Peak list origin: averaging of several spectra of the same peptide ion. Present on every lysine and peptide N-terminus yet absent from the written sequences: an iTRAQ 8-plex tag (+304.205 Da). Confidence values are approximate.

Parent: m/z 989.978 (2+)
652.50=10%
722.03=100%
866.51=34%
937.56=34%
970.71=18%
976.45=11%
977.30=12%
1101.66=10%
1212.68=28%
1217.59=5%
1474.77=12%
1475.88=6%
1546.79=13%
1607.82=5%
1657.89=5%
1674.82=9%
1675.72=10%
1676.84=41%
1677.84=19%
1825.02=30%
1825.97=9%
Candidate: EAFDVAYDNIYAFH [90%]
Modified residues: only the fixed ones
Monoisotopic mass: 1977.9415 Da
Explained intensity: 43%
Cleavages seen: 6 of 13
From protein: Histidinol dehydrogenase, chloroplastic (HISN8, Q9C5U8)
Residues: 111-124
Order not shown by the fragments: E1-A2, Y7-A12, F13-H14
Interpreted peaks: 652.50 = b3; 866.51 = b5; 937.56 = b6; 1212.68 = y10; 1474.77 = y12; 1475.88 = y12 iso1; 1676.84 = b12; 1677.84 = b12 iso1

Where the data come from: Sampled organism(s): Arabidopsis thaliana. The technique used to fragment the peptides was CID. Fragments were measured at unit resolution, so match them within 0.5 m/z.